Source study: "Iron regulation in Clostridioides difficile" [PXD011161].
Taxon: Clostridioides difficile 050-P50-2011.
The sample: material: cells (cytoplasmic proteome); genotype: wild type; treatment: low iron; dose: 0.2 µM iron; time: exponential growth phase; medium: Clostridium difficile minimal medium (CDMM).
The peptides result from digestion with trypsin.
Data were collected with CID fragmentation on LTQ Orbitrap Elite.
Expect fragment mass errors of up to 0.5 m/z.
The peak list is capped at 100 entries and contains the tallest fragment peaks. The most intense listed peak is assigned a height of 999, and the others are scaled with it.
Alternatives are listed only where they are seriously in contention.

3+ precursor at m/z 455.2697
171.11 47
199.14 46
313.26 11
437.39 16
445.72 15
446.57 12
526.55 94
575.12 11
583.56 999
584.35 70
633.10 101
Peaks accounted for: y11++ at 583.56, y12++ at 633.10, y10++ at 526.55, a2 at 171.11, b2 at 199.14, b3 at 313.26
Best match: VVNPTLAKPAPEK [90%]
Molecular formula: C62H106N16O18 | Matched intensity: 91% | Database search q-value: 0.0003